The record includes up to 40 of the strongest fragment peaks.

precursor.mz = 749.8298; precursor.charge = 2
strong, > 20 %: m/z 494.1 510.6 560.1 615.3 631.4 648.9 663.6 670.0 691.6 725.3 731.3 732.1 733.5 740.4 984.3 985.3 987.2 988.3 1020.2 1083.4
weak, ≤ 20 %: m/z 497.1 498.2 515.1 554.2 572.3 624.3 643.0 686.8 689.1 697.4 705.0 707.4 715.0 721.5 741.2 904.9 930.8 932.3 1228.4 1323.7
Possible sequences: {"ATNEVGSDTCACTVK": "fairly high, 90%"}
Mods: none
Theoretical neutral mass: 1497.6439 Da
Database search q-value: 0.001
Residues the ladder does not order: A1-T2, N3-E4, S7-D8, C10-K15
Peak annotations:
624.3: y6
725.3: y7
984.3: y10
1083.4: y11
663.6: y13++
515.1: b5
572.3: b6
497.1: b5-H2O
498.2: b5-NH3
554.2: b6-H2O
740.4: prec-H2O++
985.3: y10 13C

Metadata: Proteolytic enzyme: trypsin. Which fragmentation method? CID. Fragments were measured at unit resolution, so match them within 0.5 m/z.